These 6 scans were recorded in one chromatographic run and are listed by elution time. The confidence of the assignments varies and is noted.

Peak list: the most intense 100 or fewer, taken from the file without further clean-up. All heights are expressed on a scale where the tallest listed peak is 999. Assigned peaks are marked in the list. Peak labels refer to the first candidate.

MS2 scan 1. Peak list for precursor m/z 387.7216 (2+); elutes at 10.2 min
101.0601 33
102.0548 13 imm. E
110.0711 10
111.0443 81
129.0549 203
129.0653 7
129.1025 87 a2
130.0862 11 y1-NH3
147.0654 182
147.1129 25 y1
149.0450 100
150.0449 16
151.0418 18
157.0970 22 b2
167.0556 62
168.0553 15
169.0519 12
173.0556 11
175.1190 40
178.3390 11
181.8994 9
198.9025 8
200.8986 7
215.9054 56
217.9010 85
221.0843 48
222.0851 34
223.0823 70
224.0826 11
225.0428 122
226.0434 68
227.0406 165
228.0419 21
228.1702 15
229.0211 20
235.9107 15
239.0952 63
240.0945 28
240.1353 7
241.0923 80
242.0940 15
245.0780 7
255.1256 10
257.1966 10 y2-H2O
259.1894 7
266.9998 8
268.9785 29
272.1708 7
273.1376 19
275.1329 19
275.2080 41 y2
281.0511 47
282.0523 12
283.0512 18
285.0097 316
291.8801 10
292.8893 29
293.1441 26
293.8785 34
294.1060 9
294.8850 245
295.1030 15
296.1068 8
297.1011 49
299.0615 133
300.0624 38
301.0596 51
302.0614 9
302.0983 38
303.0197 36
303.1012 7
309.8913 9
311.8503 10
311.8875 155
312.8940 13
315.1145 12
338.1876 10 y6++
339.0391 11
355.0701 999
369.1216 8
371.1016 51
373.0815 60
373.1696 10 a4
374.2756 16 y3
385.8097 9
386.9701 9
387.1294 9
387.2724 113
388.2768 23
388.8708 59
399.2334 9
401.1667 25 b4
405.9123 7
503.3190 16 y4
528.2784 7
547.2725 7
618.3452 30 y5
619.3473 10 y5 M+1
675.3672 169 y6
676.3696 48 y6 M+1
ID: VGDEVKK [probable, 90%]
PTMs: none
Formula: C33H59N9O12
Explained intensity: 11%
Protein match: Na(+)-translocating NADH-quinone reductase subunit A (nqrA, Q9KPS1)
Protein positions: 47-53
Measured neutral mass: 773.429 Da

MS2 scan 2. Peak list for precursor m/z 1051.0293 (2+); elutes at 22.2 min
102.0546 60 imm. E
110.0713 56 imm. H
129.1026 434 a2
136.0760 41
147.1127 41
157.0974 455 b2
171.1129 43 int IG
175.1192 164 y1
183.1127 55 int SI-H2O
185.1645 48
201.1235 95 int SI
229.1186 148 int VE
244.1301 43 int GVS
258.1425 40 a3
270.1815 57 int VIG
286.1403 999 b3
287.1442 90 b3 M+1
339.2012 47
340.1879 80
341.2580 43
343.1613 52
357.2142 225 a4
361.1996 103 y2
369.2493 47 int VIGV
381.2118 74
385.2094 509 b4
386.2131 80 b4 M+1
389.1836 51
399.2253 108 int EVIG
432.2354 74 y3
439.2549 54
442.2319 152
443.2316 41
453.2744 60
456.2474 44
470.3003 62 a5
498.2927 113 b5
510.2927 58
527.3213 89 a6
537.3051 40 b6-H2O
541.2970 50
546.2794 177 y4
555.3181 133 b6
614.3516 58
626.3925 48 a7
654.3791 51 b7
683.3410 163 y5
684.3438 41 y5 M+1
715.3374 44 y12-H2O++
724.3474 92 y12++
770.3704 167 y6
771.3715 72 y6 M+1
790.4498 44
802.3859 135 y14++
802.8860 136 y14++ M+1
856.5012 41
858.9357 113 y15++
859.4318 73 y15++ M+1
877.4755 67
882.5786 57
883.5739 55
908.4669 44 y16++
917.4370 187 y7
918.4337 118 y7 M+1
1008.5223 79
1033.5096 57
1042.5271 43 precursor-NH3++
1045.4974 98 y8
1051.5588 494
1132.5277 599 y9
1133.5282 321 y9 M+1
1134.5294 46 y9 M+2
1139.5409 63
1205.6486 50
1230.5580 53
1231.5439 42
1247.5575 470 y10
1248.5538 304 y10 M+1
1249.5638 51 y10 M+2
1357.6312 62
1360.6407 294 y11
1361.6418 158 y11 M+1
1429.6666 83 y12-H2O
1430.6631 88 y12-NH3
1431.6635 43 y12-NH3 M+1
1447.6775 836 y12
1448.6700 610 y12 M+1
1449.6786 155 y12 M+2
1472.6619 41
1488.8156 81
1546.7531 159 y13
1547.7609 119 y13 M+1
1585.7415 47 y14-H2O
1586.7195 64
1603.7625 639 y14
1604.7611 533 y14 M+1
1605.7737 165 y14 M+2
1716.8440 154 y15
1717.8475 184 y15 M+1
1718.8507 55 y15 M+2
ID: GVEVIGVSIDSQFSHNAWR [confident, 99%]
PTMs: none
Formula: C93H141N27O29
Explained intensity: 84%
Protein match: Thioredoxin peroxidase (VC_0731, Q9KTZ9)
Protein positions: 74-92
Measured neutral mass: 2100.044 Da

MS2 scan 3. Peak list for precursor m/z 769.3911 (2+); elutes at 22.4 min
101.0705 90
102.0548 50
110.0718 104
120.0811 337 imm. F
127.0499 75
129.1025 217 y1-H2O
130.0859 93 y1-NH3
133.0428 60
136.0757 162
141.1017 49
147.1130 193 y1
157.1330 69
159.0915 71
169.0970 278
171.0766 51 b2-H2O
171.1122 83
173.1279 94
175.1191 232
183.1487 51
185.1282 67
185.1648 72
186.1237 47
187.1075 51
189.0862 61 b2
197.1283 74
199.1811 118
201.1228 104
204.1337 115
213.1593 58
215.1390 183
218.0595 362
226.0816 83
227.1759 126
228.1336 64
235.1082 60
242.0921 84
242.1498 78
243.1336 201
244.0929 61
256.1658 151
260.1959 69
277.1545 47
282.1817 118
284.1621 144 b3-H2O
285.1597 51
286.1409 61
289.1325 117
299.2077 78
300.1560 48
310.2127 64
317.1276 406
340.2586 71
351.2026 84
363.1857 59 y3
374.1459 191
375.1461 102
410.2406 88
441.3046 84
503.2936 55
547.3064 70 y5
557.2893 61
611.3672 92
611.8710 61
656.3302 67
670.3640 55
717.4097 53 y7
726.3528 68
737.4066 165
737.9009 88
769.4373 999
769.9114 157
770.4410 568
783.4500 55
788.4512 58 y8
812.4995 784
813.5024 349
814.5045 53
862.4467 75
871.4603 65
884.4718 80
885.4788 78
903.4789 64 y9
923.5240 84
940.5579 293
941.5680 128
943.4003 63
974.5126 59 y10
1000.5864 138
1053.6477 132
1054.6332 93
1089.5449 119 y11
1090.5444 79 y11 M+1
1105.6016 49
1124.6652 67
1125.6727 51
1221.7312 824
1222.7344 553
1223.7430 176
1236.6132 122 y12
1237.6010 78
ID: TSIFDADAGIALTDK [probable, 90%]
PTMs: none
Formula: C67H108N16O25
Explained intensity: 13%
Protein match: Glyceraldehyde-3-phosphate dehydrogenase (VC_2000, Q9KQJ8)
Protein positions: 290-304
Measured neutral mass: 1536.768 Da

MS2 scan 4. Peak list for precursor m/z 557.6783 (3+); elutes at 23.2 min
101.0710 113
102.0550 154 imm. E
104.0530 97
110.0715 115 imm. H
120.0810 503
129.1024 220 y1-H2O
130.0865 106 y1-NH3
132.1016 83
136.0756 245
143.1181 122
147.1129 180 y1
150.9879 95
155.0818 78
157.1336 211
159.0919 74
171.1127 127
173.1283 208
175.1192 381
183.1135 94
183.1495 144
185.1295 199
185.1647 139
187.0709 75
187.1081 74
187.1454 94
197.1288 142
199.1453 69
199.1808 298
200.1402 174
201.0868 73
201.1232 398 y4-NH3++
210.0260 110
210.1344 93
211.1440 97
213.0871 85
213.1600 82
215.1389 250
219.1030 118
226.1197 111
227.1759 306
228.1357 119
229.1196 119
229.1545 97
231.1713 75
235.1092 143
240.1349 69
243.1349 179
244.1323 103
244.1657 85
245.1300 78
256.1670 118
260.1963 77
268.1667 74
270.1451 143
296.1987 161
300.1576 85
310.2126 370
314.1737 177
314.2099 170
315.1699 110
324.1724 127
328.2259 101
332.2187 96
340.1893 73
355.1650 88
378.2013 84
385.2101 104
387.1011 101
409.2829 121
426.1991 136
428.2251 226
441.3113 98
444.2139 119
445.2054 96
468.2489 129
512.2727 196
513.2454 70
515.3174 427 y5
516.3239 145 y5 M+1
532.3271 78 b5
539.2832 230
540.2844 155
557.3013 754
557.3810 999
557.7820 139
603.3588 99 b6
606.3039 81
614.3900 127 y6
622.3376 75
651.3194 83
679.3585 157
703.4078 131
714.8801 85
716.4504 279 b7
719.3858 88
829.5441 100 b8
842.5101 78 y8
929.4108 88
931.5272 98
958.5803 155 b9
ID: APIHLALLEVVPGITK [confident, 98%]
PTMs: none
Formula: C79H135N19O20
Explained intensity: 17%
Protein match: Uncharacterized protein (VC_A0367, Q9KMI3)
Protein positions: 124-139
Measured neutral mass: 1670.013 Da

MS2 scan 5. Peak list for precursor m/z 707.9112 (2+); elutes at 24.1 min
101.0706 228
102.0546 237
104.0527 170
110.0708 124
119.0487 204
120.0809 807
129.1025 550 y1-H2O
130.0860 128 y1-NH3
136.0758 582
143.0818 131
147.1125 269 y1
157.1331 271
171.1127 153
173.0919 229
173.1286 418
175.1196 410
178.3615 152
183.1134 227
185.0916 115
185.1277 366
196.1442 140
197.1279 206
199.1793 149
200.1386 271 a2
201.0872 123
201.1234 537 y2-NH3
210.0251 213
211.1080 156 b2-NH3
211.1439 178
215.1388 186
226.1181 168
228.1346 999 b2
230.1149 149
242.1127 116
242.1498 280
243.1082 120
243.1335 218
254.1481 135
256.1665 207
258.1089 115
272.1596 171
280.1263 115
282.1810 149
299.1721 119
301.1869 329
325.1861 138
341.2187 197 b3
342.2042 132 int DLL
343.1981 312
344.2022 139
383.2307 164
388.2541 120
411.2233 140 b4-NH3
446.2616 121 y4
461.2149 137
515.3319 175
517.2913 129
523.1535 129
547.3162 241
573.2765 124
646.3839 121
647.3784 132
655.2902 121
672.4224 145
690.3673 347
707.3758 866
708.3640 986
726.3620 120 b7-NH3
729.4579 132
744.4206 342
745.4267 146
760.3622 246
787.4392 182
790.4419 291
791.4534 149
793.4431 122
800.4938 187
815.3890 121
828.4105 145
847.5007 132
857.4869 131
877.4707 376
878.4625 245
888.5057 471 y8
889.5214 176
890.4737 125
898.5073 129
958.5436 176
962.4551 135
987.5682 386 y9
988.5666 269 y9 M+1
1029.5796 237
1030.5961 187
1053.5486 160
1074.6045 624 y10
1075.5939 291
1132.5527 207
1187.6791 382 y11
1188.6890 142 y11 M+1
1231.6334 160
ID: LNLSVTDLLDIAK [confident, 99%]
PTMs: none
Formula: C63H111N15O21
Explained intensity: 25%
Protein match: HTH cro/C1-type domain-containing protein (VC_A0958, Q9KKZ2)
Protein positions: 164-176
Measured neutral mass: 1413.808 Da
Looks chimeric with: IAAEM[Oxidation]VDSM[Oxidation]MMSGSVSAITR (3+, m/z 706.99): y1 175.1196; b2 185.1277; b3 256.1665; y5 547.3162; y6 646.3839; y8 790.4419; y9 877.4707

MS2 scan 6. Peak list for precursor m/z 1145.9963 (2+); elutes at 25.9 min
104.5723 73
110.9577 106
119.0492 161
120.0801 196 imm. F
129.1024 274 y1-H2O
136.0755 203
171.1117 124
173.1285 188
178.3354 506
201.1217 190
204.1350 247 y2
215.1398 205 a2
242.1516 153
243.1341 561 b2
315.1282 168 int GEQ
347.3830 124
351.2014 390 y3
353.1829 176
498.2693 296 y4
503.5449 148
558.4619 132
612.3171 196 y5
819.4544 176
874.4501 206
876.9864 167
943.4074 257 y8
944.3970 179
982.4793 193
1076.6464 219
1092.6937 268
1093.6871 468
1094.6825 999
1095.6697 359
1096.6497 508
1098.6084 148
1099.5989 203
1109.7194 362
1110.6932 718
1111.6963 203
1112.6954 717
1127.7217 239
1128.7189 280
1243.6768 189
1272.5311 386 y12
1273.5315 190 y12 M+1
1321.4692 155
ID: LEIGEQMM[Oxidation]ASGNAGC[Carbamidomethyl]NNFFGK [possible, 45%]; alternatively LEIGEQM[Oxidation]MASGNAGC[Carbamidomethyl]NNFFGK [possible, 45%]
Protein match: Heat shock protein HslJ (VC_1663, Q9KRH9)
Protein positions: 61-81
Measured neutral mass: 2289.978 Da

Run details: This sample is of Vibrio cholerae O1 biovar El Tor str. N16961 origin. Cells lysed by French Press, membranes pelleted by ultracentrifugation, SDS-PAGE gel cut into 10 bands, in-gel trypsin digestion, nanoLC-MS/MS on Orbitrap Fusion Lumos, data-dependent acquisition. The sample: strain: N16961; material: membrane fraction; fraction: gel band 10. The digest was prepared with trypsin. Note that the instrument was Orbitrap Fusion Lumos.